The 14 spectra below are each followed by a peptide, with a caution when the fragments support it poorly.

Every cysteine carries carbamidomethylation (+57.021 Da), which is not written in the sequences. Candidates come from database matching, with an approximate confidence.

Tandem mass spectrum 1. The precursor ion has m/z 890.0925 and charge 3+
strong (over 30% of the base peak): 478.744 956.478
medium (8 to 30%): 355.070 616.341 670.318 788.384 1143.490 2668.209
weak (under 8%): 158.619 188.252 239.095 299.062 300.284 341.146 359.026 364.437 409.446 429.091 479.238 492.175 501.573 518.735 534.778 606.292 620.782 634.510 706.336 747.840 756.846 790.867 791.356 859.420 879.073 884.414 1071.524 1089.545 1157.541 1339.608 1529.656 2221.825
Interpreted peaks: 616.34 (y6), 788.38 (y8), 859.42 (y9), 956.48 (y10), 478.74 (y10²⁺), 1157.54 (y12), 492.18 (b5), 1143.49 (b11), 620.78 (b12²⁺), 1339.61 (b13), 670.32 (b13²⁺), 706.34 (y15-NH3²⁺), 747.84 (b15-NH3²⁺), 790.87 (b16-H2O²⁺), 791.36 (b16-NH3²⁺), 884.41 (parent-NH3³⁺), 341.15 (internal-PAGD)
Suggested sequence: AASM[Oxidation]DPPRATEPVATSNPAGDPVGSTR (very likely)
Bond coverage: 9 of 26
Neutral mass: 2667.256 Da
Order not fixed by the main ion series: A1-D5, P6-E11, A14-T15, S16-N17, G20-D21, P22-R27

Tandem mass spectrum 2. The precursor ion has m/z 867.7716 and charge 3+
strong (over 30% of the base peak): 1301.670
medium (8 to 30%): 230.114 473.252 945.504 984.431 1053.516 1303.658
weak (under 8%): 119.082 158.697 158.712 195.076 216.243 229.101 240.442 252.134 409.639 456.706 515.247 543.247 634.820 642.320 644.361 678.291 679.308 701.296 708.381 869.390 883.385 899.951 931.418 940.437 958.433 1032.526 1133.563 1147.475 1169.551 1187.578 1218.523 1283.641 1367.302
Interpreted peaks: 945.50 (y9), 473.25 (y9²⁺), 1032.53 (y10), 1133.56 (y11), 1301.67 (y13), 230.11 (b2), 1187.58 (y12-NH3), 1283.64 (y13-H2O), 1169.55 (b13-H2O)
Suggested sequence: TQPSSGVDSAVGTLPATSPQSTSVQAK (toss-up)
Neutral mass: 2600.293 Da

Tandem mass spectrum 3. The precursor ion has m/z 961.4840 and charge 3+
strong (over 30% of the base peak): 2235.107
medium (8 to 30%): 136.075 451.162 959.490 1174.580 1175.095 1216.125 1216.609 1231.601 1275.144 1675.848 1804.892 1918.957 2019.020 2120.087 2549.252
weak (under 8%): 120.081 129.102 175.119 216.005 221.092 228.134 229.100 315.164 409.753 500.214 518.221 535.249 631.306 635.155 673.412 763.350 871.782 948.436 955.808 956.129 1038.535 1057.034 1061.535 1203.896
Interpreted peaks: 175.12 (y1), 673.41 (y6), 1675.85 (y16), 1804.89 (y17), 959.49 (y18²⁺), 2019.02 (y19), 2120.09 (y20), 2235.11 (y21), 1174.58 (y22²⁺), 1231.60 (y23²⁺), 2549.25 (y24), 1275.14 (y24²⁺), 221.09 (b2), 535.25 (b5), 763.35 (b7), 518.22 (b5-NH3), 631.31 (b6-NH3), 948.44 (b9-NH3), 1061.54 (b10-NH3), 955.81 (parent-NH3³⁺), 228.13 (internal-NI), 315.16 (internal-ISN), 136.08 (Imm-Y)
Suggested sequence: YGISNIDTTIEGTSDDLTVVDAASLRR (very likely)
Bond coverage: 12 of 26
Neutral mass: 2881.430 Da
Order not fixed by the main ion series: Y1-G2, G12-D21, A22-R26

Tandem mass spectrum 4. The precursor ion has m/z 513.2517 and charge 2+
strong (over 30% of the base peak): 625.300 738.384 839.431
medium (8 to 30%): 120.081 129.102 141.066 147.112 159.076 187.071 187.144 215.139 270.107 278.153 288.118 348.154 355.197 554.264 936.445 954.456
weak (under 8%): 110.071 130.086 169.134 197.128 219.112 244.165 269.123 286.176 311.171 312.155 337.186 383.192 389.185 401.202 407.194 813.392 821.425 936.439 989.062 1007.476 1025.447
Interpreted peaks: 147.11 (y1), 278.15 (y2), 407.19 (y3), 554.26 (y4), 625.30 (y5), 738.38 (y6), 839.43 (y7), 954.46 (y8), 187.07 (b2), 288.12 (b3), 401.20 (b4), 129.10 (y1-H2O), 130.09 (y1-NH3), 389.19 (y3-H2O), 269.12 (y4-NH3²⁺), 821.43 (y7-H2O), 936.45 (y8-H2O), 270.11 (b3-H2O), 383.19 (b4-H2O), 159.08 (a2), 187.14 (internal-TL-CO), 197.13 (internal-TL-H2O), 215.14 (internal-TL), 219.11 (internal-AF), 286.18 (internal-TLA), 348.15 (internal-AFE), 120.08 (Imm-F)
Suggested sequence: ADTLAFEMK (near certain)
Bond coverage: 8 of 8
Neutral mass: 1024.489 Da
Order not fixed by the main ion series: none

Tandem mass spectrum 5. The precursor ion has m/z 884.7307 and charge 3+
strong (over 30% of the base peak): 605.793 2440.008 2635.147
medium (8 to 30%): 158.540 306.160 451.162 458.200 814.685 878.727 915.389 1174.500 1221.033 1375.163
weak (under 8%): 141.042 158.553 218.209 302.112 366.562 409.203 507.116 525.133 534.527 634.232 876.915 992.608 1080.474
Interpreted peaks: 306.16 (y2), 915.39 (y7), 458.20 (y7²⁺), 605.79 (y10²⁺), 2440.01 (y22), 878.73 (parent-H2O³⁺)
Suggested sequence: VLAENGHNSDCASSPVVHEDVEMR (toss-up)
Neutral mass: 2651.170 Da

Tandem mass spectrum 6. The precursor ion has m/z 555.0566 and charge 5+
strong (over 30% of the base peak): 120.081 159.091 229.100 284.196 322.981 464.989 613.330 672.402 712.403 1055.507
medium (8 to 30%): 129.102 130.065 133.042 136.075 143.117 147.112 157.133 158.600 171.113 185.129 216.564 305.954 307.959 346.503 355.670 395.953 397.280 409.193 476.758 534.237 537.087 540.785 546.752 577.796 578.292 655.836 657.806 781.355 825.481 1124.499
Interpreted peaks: 147.11 (y1), 1055.51 (y9), 577.80 (y10²⁺), 657.81 (y11²⁺), 185.13 (b2), 534.24 (b9²⁺), 1124.50 (b10), 129.10 (y1-H2O), 157.13 (a2), 120.08 (Imm-F), 133.04 (Imm-C(cam)), 159.09 (Imm-W)
Suggested sequence: LALEEENHMGWFCVEDDGNHIKK (very likely)
Bond coverage: 7 of 22
Neutral mass: 2770.247 Da
Order not fixed by the main ion series: L1-A2, L3-M9, W11-F12, E15-K22

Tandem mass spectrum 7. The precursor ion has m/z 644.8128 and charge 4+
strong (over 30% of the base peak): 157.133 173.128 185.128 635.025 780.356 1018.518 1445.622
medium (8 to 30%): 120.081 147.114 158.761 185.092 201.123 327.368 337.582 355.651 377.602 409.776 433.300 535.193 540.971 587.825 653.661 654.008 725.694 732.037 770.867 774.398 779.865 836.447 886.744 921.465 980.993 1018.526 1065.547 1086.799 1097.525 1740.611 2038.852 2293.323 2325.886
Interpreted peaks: 774.40 (y6), 921.47 (y7), 1018.52 (y8), 1445.62 (b14), 779.87 (b15²⁺), 120.08 (Imm-F)
Suggested sequence: ERADGTGPTKGDMEIPFEEVLER (toss-up)
Neutral mass: 2575.222 Da

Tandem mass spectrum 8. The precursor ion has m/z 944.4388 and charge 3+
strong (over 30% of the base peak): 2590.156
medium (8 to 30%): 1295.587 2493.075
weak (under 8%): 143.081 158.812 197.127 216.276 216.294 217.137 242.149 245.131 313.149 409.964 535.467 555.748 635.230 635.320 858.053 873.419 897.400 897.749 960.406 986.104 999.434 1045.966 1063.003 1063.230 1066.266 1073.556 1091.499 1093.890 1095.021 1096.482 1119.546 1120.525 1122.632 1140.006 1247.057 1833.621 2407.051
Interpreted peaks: 1045.97 (y18²⁺), 1247.06 (y21²⁺), 2590.16 (y22), 1295.59 (y22²⁺), 242.15 (b3), 1119.55 (b11-H2O), 1120.53 (b11-NH3)
Suggested sequence: AGIPQHHPPMAQNLQYPDDSDDEKK (toss-up)
Neutral mass: 2830.295 Da

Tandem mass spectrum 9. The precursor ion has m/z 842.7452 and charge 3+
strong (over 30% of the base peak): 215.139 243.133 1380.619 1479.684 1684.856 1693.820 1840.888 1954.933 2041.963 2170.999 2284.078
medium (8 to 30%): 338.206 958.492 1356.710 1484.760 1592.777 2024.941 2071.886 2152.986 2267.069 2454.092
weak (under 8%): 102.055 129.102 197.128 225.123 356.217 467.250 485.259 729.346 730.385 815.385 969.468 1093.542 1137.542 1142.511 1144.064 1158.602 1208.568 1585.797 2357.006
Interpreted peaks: 1093.54 (y11), 1208.57 (y12), 1380.62 (y14), 1479.68 (y15), 1592.78 (y16), 1693.82 (y17), 1840.89 (y18), 1954.93 (y19), 2041.96 (y20), 2171.00 (y21), 2284.08 (y22), 243.13 (b2), 356.22 (b3), 485.26 (b4), 129.10 (y1-H2O), 2024.94 (y20-NH3), 2152.99 (y21-H2O), 2267.07 (y22-NH3), 225.12 (b2-H2O), 338.21 (b3-H2O), 467.25 (b4-H2O), 815.39 (b7-H2O), 102.06 (a1), 215.14 (a2)
Suggested sequence: ELLESNFTLVGDDGTNKEATSTGK (very likely)
Bond coverage: 11 of 23
Neutral mass: 2525.214 Da
Order not fixed by the main ion series: E1-L2, G11-D12, G14-K24

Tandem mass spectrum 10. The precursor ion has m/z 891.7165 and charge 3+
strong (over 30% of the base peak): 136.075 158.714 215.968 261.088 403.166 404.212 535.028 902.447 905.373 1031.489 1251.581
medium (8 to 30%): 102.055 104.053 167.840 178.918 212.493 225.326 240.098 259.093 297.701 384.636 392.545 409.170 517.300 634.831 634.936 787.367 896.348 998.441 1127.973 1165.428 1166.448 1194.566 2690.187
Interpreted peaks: 404.21 (y3), 517.30 (y4), 902.45 (y7), 1031.49 (y8), 1194.57 (y9), 1251.58 (y10), 403.17 (b3), 905.37 (b7), 259.09 (internal-EE), 261.09 (internal-EM), 102.06 (Imm-E), 104.05 (Imm-M), 136.08 (Imm-Y)
Suggested sequence: CLELEEMMEEQGYEEQQIQEK (very likely)
Bond coverage: 8 of 20
Neutral mass: 2672.128 Da
Order not fixed by the main ion series: C1-E3, L4-M7, M8-Q11, E15-Q17, Q19-K21

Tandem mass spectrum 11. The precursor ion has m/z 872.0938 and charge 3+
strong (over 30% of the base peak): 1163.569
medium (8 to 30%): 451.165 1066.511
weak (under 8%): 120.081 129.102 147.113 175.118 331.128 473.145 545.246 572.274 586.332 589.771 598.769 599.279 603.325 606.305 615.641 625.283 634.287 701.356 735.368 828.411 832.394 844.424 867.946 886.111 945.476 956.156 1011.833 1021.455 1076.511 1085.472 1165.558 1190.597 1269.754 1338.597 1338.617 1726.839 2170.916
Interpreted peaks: 175.12 (y1), 1066.51 (y10), 1163.57 (y11), 1338.62 (b15), 701.36 (y14-NH3²⁺), 945.48 (y19-H2O²⁺), 120.08 (Imm-F)
Suggested sequence: VSSSSGTTPFSSAAALPPGSYASLESR (toss-up)
Neutral mass: 2613.260 Da

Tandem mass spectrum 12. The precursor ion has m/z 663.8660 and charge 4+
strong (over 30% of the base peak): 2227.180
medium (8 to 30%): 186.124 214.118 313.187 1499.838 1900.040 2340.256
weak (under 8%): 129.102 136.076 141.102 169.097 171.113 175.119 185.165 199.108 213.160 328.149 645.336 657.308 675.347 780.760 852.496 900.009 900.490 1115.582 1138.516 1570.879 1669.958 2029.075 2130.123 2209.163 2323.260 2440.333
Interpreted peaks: 175.12 (y1), 1499.84 (y13), 1570.88 (y14), 1669.96 (y15), 1900.04 (y17), 2029.08 (y18), 2130.12 (y19), 2227.18 (y20), 2340.26 (y21), 780.76 (y21³⁺), 214.12 (b2), 313.19 (b3), 2209.16 (y20-H2O), 186.12 (a2), 141.10 (internal-AP-CO), 169.10 (internal-AP), 171.11 (internal-VA), 185.17 (internal-VL-CO), 199.11 (internal-PT), 213.16 (internal-VL), 328.15 (internal-PTE), 657.31 (internal-PTETEV)
Suggested sequence: NVVLPTETEVAPAKDVTLLKETER (very likely)
Bond coverage: 10 of 23
Neutral mass: 2651.435 Da
Order not fixed by the main ion series: N1-V2, T8-E9, P12-E23

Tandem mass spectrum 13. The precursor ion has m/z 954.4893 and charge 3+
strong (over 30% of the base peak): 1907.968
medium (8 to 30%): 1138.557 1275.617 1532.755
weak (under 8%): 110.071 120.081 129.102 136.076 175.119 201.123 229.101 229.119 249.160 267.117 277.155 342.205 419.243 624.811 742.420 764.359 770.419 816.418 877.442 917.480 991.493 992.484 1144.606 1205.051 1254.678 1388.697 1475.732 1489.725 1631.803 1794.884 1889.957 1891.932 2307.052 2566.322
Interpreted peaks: -
Suggested sequence: no peptide assigned
Neutral mass: 2860.446 Da

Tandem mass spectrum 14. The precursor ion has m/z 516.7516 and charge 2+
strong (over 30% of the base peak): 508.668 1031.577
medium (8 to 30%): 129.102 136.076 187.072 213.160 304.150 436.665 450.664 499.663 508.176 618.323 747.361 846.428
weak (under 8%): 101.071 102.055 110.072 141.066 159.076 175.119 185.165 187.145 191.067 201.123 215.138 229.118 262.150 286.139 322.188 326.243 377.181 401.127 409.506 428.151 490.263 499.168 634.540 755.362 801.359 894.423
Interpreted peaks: 175.12 (y1), 262.15 (y2), 377.18 (y3), 490.26 (y4), 618.32 (y5), 747.36 (y6), 846.43 (y7), 187.07 (b2), 286.14 (b3), 159.08 (a2), 101.07 (Imm-Q), 102.06 (Imm-E)
Suggested sequence: GEVEQLDSR (near certain)
Bond coverage: 7 of 8
Neutral mass: 1031.489 Da
Order not fixed by the main ion series: G1-E2

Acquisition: organism=Homo sapiens. Protein digestion was performed with trypsin. The measurements were made on Q Exactive Plus. Fragments with a clear isotope pattern were recalculated as singly charged ions.